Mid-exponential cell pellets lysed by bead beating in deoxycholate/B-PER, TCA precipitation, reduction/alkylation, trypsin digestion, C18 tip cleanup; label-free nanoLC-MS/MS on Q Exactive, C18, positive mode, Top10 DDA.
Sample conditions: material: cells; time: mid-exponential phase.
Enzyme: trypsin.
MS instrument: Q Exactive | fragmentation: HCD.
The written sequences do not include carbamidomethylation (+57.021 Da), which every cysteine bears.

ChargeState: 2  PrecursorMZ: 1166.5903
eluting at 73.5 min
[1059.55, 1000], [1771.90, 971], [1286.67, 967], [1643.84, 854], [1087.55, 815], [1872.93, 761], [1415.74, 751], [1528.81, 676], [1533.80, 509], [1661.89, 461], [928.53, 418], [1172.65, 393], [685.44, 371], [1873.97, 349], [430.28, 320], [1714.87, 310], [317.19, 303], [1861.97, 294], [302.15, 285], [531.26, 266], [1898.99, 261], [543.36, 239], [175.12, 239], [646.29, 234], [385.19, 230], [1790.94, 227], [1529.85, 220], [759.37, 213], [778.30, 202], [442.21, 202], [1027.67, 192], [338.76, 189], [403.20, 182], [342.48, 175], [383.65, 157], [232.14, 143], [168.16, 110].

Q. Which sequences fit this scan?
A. GTPGFTGADLENLMNEAALLAAR
P(correct): 0.99

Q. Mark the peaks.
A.
y1+: 175.12
internal PGF: 302.15
y3+: 317.19
y4+: 430.28
b5-H2O+: 442.21
internal PGFTGA: 531.26
y5+: 543.36
y7+: 685.44
y9+: 928.53
y10+: 1059.55
y21++: 1087.55
y11+: 1172.65
y12+: 1286.67
y13+: 1415.74
y14+: 1528.81
y15+: 1643.84
y16+: 1714.87
y17+: 1771.90
y18+: 1872.93

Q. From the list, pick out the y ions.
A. y1, y3, y4, y5, y7, y9, y10, y11, y12, y13, y14, y15, y16, y17, y18 and y21.

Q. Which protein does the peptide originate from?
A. ATP-dependent zinc metalloprotease FtsH (ftsH, E6MGL6, Pseudoramibacter alactolyticus), residues 354 to 376.

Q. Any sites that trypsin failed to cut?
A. The peptide contains none.